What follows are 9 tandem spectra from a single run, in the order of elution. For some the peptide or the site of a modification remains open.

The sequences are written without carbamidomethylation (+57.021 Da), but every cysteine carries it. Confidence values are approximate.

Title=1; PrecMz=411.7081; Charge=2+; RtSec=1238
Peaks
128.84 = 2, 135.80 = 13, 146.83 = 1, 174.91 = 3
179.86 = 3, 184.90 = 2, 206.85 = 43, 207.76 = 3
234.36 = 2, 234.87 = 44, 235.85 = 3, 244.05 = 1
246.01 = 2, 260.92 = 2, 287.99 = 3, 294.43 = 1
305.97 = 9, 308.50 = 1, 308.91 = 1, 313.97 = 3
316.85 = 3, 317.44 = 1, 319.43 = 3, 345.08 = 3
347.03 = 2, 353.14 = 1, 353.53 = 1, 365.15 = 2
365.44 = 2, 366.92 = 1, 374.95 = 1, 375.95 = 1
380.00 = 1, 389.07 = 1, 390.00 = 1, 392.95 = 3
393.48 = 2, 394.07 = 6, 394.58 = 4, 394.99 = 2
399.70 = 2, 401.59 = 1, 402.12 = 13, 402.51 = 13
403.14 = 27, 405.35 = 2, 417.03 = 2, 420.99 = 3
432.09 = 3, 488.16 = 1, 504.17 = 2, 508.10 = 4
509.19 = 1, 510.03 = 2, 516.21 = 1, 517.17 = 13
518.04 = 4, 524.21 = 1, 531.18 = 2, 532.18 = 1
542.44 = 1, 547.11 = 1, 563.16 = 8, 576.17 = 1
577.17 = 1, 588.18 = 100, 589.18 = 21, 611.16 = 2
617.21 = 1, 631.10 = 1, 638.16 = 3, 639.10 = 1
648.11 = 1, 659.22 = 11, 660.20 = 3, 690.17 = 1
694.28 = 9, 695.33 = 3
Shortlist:
1) YAADNIR (very strong, 99%)
Chemical formula: C35H55N11O12; Theoretical neutral mass: 821.4032 Da; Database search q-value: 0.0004
Annotation:
- 174.91: y1
- 206.85: a2
- 234.87: b2
- 305.97: b3
- 402.12: y3
- 402.51: precursor-H2O^2
- 420.99: b4
- 517.17: y4
- 588.18: y5
- 589.18: y5 13C
- 659.22: y6
- 660.20: y6 13C

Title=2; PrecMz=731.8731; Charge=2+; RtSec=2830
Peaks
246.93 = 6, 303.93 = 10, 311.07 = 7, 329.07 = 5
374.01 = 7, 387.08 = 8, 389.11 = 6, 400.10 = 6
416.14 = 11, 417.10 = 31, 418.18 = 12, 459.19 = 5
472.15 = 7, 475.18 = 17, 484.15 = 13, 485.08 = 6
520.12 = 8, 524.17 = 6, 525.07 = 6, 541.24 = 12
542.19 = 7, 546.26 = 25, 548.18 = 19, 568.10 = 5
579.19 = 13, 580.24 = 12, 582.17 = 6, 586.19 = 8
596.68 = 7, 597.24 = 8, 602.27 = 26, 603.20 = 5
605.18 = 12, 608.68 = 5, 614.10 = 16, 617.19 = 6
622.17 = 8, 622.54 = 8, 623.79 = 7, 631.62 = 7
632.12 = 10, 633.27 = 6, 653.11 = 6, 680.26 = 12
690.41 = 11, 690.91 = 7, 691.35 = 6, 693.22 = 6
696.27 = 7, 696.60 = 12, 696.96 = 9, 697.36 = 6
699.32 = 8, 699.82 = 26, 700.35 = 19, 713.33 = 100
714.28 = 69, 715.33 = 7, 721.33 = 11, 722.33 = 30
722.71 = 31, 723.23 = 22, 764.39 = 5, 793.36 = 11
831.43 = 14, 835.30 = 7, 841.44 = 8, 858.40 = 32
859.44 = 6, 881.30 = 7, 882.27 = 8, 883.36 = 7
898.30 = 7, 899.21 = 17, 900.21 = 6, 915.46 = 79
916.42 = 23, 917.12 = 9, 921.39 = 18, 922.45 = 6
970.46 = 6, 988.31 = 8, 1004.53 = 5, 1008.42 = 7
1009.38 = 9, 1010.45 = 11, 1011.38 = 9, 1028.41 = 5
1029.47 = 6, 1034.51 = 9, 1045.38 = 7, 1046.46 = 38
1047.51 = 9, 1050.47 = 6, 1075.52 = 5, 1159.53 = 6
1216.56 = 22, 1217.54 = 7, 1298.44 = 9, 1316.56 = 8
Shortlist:
1) M[+15.9949]VGLMGPAGSGQLTK (very strong, 99%)
Chemical formula: C61H107N17O20S2; Theoretical neutral mass: 1461.7320 Da; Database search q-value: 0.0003
Annotation:
- 303.93: b3
- 389.11: a4
- 417.10: b4
- 418.18: b4 13C
- 472.15: y4-NH3
- 520.12: a5
- 546.26: y5
- 548.18: b5
- 605.18: b6
- 633.27: y6
- 690.41: y7
- 722.71: precursor-H2O^2
- 841.44: y9-NH3
- 858.40: y9
- 859.44: y9 13C
- 898.30: y10-NH3
- 915.46: y10
- 916.42: y10 13C
- 1028.41: y11-H2O
- 1029.47: y11-NH3
- 1046.46: y11
- 1047.51: y11 13C
- 1159.53: y12
- 1216.56: y13
- 1217.54: y13 13C
- 1316.56: b14

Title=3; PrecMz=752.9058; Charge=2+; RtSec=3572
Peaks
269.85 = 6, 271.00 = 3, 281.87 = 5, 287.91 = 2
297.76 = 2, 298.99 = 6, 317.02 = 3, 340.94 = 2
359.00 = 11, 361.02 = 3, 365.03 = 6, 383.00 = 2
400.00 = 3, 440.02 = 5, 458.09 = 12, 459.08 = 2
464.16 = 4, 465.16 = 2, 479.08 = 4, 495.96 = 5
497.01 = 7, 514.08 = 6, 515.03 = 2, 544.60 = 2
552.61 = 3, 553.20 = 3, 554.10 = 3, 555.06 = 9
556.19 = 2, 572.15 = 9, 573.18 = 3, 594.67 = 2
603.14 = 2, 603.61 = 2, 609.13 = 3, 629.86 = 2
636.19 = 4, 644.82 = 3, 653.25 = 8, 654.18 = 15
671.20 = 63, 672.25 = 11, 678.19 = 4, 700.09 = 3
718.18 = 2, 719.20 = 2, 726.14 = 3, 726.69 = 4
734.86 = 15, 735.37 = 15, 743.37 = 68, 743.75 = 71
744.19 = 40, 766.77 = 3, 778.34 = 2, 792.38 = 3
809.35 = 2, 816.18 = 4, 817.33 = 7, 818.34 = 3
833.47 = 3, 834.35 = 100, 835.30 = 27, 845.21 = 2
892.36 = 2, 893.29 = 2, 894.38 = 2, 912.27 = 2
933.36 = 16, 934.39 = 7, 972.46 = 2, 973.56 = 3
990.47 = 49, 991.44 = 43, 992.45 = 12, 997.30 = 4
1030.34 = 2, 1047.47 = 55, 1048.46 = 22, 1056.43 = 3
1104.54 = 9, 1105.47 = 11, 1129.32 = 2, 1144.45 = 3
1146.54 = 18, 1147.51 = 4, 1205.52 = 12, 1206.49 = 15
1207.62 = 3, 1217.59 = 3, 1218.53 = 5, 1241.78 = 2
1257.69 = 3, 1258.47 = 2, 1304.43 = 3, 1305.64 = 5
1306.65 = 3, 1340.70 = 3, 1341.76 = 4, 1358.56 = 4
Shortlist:
1) DTAAVNVYPAAAITK (moderate, 80%)
2) DTAAVNVYPAAALTK (very weak, 15%)
Annotation for the leading candidate:
- 287.91: b3
- 340.94: b4-H2O
- 359.00: b4
- 440.02: b5-H2O
- 458.09: b5
- 459.08: b5 13C
- 555.06: b6-NH3
- 572.15: b6
- 573.18: b6 13C
- 653.25: b7-H2O or y7-H2O
- 654.18: b7-NH3
- 671.20: y7 or b7
- 743.75: precursor-H2O^2
- 816.18: b8-H2O
- 834.35: y8
- 835.30: y8 13C
- 933.36: y9
- 934.39: y9 13C
- 1047.47: y10
- 1048.46: y10 13C
- 1056.43: b11-NH3
- 1144.45: b12
- 1146.54: y11
- 1147.51: y11 13C
- 1217.59: y12
- 1358.56: b14

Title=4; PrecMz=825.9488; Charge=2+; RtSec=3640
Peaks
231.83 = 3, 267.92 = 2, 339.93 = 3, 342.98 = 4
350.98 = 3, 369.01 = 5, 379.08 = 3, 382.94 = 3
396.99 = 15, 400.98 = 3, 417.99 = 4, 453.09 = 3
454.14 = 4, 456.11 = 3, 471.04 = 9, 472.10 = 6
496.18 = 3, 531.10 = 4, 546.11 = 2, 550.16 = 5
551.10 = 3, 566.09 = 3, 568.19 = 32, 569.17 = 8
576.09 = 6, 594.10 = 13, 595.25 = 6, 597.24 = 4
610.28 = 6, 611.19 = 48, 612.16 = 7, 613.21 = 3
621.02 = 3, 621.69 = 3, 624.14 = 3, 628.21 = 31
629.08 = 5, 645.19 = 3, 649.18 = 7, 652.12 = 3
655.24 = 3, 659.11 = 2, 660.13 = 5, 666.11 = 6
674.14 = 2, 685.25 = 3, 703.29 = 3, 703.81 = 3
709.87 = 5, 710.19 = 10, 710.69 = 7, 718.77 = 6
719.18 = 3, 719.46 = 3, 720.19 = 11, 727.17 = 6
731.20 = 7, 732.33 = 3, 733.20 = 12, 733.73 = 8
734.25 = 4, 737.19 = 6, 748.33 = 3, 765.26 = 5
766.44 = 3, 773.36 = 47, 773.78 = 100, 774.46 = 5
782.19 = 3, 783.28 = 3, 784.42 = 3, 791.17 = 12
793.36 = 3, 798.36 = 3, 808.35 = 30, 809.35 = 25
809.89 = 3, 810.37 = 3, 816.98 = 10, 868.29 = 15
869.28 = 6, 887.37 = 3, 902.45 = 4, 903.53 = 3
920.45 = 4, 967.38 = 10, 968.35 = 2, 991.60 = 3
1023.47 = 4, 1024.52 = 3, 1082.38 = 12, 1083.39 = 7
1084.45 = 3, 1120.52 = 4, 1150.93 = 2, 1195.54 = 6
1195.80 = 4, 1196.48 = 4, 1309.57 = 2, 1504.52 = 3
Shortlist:
1) TIQLLDVHAEGEIGR (strong, 90%)
Chemical formula: C71H119N21O24; Theoretical neutral mass: 1649.8737 Da; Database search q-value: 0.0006
Annotation:
- 531.10: y5
- 660.13: y6
- 718.77: y13^2
- 731.20: y7
- 732.33: y7 13C
- 765.26: b7-H2O
- 766.44: b7-H2O 13C
- 816.98: precursor-H2O^2
- 868.29: y8
- 869.28: y8 13C
- 902.45: b8-H2O
- 920.45: b8
- 967.38: y9
- 968.35: y9 13C
- 1082.38: y10
- 1083.39: y10 13C
- 1120.52: b10
- 1195.54: y11

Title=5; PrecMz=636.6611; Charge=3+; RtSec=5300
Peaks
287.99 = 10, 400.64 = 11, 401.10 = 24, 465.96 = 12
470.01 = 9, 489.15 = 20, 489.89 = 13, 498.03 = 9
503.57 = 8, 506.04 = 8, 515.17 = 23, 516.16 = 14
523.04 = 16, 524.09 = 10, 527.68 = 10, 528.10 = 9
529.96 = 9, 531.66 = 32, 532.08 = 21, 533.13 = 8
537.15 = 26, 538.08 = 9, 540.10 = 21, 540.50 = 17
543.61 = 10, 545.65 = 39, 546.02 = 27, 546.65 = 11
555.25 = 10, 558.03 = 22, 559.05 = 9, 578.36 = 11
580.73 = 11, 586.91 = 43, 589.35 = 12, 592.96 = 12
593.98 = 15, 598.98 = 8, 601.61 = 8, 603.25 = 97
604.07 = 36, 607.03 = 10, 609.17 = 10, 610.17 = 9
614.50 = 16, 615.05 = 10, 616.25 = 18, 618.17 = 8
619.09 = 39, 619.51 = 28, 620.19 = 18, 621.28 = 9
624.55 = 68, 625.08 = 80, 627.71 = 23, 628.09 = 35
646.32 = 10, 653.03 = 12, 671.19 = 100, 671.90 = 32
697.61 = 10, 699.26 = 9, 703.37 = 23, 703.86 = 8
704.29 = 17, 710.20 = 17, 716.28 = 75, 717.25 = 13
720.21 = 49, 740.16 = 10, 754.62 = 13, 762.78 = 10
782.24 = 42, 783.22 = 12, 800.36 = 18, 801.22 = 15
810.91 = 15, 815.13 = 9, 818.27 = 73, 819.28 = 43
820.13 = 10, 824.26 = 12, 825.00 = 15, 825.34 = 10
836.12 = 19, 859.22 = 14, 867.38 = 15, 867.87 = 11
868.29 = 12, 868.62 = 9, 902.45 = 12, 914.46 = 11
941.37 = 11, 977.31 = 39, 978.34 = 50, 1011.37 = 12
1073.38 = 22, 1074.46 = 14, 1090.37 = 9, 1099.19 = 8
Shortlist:
1) FILHYGDMIDSTNLLR (very strong, 99%)
Chemical formula: C86H134N22O25S; Theoretical neutral mass: 1906.9611 Da; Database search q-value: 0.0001
Annotation:
- 287.99: y2
- 401.10: y3
- 489.15: b8^2
- 515.17: y4
- 531.66: y9^2
- 545.65: b9^2
- 589.35: y10^2
- 603.25: b10^2
- 616.25: y5
- 618.17: y11^2
- 699.26: y12^2
- 703.37: y6
- 810.91: b14^2
- 818.27: y7
- 819.28: y7 13C
- 824.26: y14^2
- 867.38: b15^2
- 977.31: b8
- 1090.37: b9

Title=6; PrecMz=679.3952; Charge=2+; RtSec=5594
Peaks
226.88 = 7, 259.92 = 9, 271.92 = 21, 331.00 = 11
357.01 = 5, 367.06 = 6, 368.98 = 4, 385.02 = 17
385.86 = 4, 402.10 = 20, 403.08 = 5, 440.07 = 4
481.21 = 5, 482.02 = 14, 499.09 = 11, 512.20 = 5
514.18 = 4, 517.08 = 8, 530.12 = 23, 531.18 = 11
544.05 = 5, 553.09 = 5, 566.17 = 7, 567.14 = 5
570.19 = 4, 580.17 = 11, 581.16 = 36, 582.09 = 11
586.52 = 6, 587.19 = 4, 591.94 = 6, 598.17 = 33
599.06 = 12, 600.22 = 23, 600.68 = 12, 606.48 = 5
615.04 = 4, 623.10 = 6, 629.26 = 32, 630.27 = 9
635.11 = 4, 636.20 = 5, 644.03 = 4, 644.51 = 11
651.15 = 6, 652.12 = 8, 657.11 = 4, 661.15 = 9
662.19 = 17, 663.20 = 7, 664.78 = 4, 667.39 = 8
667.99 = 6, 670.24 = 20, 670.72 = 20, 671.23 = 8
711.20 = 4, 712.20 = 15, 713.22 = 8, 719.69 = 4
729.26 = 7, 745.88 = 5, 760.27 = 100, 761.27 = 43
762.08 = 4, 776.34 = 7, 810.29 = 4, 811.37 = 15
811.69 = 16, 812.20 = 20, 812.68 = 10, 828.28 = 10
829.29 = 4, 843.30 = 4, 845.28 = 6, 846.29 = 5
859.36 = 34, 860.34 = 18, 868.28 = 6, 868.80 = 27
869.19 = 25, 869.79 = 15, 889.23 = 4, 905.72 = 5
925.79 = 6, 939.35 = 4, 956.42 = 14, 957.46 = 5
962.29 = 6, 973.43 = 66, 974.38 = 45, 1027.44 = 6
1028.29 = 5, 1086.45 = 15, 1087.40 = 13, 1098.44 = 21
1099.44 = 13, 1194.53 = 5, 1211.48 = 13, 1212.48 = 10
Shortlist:
1) SALLNVMVQAALK (very strong, 99%)
Chemical formula: C60H108N16O17S; Theoretical neutral mass: 1356.7799 Da; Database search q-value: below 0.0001
Annotation:
- 259.92: y2
- 271.92: b3
- 331.00: y3
- 357.01: a4
- 367.06: b4-H2O
- 385.02: b4
- 385.86: b4 13C
- 402.10: y4
- 403.08: y4 13C
- 481.21: b5-H2O
- 482.02: b5-NH3
- 499.09: b5
- 512.20: y5-H2O
- 530.12: y5
- 531.18: y5 13C
- 570.19: a6
- 580.17: b6-H2O
- 581.16: b6-NH3
- 582.09: b6-NH3 13C
- 598.17: b6
- 599.06: b6 13C
- 600.22: y11^2
- 629.26: y6
- 630.27: y6 13C
- 670.24: precursor-H2O^2
- 711.20: b7-H2O
- 712.20: b7-NH3
- 713.22: b7-NH3 13C
- 729.26: b7
- 760.27: y7
- 761.27: y7 13C
- 810.29: b8-H2O
- 811.37: b8-NH3
- 828.28: b8
- 829.29: b8 13C
- 859.36: y8
- 860.34: y8 13C
- 939.35: b9-NH3
- 956.42: b9
- 957.46: b9 13C
- 973.43: y9
- 974.38: y9 13C
- 1027.44: b10
- 1028.29: b10 13C
- 1086.45: y10
- 1098.44: b11
- 1099.44: b11 13C
- 1194.53: b12-NH3
- 1211.48: b12
- 1212.48: b12 13C

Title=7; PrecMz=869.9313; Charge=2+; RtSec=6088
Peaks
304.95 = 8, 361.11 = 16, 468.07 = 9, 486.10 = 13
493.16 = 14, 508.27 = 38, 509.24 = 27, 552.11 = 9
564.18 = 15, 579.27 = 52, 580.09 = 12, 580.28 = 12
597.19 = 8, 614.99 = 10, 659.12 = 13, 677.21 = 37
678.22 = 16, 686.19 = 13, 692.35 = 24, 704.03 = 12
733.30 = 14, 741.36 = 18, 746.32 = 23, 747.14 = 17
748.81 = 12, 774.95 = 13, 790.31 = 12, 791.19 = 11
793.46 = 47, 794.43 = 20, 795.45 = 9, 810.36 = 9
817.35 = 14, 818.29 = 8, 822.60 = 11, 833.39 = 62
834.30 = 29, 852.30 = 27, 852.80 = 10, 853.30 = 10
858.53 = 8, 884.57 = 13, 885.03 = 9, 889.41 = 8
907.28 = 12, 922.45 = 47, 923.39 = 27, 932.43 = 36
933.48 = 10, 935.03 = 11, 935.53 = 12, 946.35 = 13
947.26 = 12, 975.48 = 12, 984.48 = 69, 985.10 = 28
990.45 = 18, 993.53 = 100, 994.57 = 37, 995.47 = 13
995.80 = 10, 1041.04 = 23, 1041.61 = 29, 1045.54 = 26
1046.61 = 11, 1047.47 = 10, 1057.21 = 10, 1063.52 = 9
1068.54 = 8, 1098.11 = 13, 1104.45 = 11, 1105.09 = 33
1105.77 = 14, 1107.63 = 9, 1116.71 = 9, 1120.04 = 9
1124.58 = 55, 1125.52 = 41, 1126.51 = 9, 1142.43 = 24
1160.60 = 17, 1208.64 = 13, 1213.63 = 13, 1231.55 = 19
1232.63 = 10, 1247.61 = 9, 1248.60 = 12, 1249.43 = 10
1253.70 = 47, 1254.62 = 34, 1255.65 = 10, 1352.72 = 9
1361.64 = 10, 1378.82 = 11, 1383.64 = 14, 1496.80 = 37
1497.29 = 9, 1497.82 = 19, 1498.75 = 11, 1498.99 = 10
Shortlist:
1) LEGGEEMAETIAFLTK (very strong, 99%)
Chemical formula: C76H123N17O27S; Theoretical neutral mass: 1737.8495 Da; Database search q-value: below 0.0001
Annotation:
- 361.11: y3
- 486.10: b5
- 508.27: y4
- 579.27: y5
- 580.09: y5 13C
- 597.19: b6-H2O
- 692.35: y6
- 746.32: b7
- 748.81: y14^2
- 793.46: y7
- 794.43: y7 13C
- 817.35: b8
- 818.29: b8 13C
- 922.45: y8
- 923.39: y8 13C
- 946.35: b9
- 975.48: y9-H2O
- 993.53: y9
- 994.57: y9 13C
- 1124.58: y10
- 1125.52: y10 13C
- 1142.43: b11-H2O
- 1160.60: b11
- 1231.55: b12
- 1232.63: b12 13C
- 1253.70: y11
- 1254.62: y11 13C
- 1496.80: y14

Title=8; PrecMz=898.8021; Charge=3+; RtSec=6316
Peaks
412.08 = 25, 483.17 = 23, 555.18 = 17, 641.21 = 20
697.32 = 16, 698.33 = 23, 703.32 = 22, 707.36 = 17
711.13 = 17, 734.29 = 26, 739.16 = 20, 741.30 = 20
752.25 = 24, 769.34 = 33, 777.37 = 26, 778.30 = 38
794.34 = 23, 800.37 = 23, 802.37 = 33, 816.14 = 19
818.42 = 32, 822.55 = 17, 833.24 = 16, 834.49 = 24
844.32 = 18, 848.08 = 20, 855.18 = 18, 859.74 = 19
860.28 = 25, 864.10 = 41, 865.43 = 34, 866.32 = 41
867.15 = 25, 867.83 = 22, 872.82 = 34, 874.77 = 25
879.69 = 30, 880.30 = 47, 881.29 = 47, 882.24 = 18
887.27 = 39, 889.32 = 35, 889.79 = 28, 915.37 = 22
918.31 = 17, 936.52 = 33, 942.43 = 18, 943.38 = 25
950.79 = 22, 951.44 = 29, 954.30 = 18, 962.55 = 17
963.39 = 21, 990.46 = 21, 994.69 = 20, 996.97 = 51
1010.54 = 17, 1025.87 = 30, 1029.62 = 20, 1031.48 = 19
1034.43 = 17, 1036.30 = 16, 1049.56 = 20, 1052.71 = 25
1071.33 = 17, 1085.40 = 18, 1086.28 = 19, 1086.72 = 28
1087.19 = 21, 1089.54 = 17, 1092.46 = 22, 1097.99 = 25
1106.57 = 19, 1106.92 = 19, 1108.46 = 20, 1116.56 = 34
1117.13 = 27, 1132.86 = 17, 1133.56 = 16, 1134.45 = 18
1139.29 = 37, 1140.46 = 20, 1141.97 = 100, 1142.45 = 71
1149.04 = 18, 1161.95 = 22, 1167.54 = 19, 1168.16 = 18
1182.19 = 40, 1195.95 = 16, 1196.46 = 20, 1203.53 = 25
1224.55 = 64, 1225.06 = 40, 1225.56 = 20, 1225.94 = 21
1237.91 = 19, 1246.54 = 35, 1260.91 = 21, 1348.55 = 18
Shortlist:
1) VNALIAVLAADGEDVSAAASSAGSAAPAPK (very strong, 99%)
Chemical formula: C115H192N32O42; Theoretical neutral mass: 2693.3872 Da; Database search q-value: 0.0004
Annotation:
- 412.08: y4
- 483.17: y5
- 641.21: y7
- 698.33: y8
- 769.34: y9
- 794.34: b8 or y18^2
- 822.55: y19^2
- 865.43: b9
- 880.30: y20^2
- 915.37: y21^2
- 936.52: b10
- 943.38: y11
- 950.79: y22^2
- 963.39: b21^2
- 1071.33: b24^2
- 1085.40: y13
- 1092.46: y25^2
- 1106.57: b25^2
- 1108.46: b12
- 1141.97: b26^2
- 1149.04: y26^2

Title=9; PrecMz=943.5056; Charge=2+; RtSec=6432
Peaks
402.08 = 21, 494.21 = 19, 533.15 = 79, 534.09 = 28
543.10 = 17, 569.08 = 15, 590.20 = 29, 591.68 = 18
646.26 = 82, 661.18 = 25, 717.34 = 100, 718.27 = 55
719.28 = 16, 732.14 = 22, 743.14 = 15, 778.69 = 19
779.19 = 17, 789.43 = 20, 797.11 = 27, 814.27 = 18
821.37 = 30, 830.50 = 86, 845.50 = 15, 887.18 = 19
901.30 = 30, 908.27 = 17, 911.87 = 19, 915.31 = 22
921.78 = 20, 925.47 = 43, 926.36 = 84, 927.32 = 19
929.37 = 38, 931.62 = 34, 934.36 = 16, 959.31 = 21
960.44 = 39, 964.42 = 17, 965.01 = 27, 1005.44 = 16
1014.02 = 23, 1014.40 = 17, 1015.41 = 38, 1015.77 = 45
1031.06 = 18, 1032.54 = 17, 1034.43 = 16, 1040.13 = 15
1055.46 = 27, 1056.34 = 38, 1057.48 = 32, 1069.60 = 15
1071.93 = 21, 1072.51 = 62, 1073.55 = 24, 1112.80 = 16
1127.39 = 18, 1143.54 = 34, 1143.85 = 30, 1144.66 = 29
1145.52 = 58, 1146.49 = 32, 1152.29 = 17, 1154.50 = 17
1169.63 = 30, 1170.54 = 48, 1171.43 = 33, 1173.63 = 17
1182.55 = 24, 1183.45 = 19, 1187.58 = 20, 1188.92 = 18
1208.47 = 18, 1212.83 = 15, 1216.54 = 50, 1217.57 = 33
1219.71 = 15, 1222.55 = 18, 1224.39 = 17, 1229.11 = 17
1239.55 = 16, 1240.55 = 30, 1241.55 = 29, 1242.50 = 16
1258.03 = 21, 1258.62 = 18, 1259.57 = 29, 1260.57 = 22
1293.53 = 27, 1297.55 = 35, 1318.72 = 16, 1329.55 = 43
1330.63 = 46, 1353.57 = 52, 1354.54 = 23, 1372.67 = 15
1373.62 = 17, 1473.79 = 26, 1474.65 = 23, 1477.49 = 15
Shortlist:
1) LIGETNDAELIALMINR (very strong, 99%)
Chemical formula: C81H140N22O27S; Theoretical neutral mass: 1884.9979 Da; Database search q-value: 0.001
Annotation:
- 402.08: y3
- 533.15: y4
- 534.09: y4 13C
- 646.26: y5
- 717.34: y6
- 718.27: y6 13C
- 743.14: b7
- 814.27: b8
- 830.50: y7 or y15^2
- 934.36: precursor-H2O^2
- 1055.46: y9-NH3
- 1056.34: b10
- 1057.48: b10 13C
- 1072.51: y9
- 1073.55: y9 13C
- 1143.54: y10
- 1169.63: b11
- 1222.55: b12-H2O
- 1240.55: b12
- 1258.62: y11
- 1353.57: b13
- 1354.54: b13 13C
- 1372.67: y12
- 1473.79: y13
- 1474.65: y13 13C

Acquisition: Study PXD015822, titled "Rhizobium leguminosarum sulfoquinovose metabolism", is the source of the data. Organism(s): Rhizobium cf. leguminosarum. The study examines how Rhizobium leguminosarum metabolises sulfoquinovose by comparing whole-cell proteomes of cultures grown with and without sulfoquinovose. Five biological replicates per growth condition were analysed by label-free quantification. Experimental condition: material: whole cell lysate; treatment: sulfoquinovose. Digestion: trypsin. Run on LTQ Orbitrap Elite, fragmented with CID. Expect fragment mass errors of up to 0.5 m/z.